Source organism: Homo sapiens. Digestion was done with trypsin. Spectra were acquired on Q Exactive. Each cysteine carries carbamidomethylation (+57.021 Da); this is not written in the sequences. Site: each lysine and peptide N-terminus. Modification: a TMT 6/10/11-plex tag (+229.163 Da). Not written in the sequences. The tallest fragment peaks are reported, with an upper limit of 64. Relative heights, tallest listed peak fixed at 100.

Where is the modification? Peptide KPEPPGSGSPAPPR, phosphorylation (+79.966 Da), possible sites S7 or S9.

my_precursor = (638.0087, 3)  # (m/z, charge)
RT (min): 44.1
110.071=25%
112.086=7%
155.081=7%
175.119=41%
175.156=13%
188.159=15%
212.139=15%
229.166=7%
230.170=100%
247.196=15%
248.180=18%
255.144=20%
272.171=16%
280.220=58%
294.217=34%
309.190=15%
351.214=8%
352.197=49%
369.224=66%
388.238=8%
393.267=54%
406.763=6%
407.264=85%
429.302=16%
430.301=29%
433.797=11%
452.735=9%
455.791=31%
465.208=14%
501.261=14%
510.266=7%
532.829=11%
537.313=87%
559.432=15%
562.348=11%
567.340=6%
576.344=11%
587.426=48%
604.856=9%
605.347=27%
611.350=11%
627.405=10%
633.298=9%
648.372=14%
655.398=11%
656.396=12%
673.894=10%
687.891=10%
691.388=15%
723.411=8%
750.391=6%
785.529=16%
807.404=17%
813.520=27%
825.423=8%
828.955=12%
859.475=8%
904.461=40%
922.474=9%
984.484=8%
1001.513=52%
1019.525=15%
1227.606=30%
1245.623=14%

On the basis of b7++ at 576.344 and b8++ at 604.856, the site that fits is S9, not S7. With the modification at S9, the peptide reads KPEPPGSGS[Phospho]PAPPR.

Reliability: secure, 98%
Assignments:
112.09 → R-NH3 immonium
155.08 → internal PG
175.12 → y1+
230.17 → cleaved tag
255.14 → y2-NH3+
272.17 → y2+
294.22 → b1++
351.21 → y3-H2O+
352.20 → y3-NH3+
369.22 → y3+
407.26 → b3++
452.74 → y10-H3PO4++
455.79 → b4++
501.26 → y11-H3PO4++
532.83 → b6++
537.31 → y5+
559.43 → a1+
567.34 → b7-H2O++
576.34 → b7++
587.43 → b1+
604.86 → b8++
605.35 → precursor-H3PO4+++
687.89 → b10-H3PO4++
723.41 → b11-H3PO4++
750.39 → y8-H3PO4+
785.53 → a3+
807.40 → y9-H3PO4+
813.52 → b3+
904.46 → y10-H3PO4+
1001.51 → y11-H3PO4+
1227.61 → y13-H3PO4+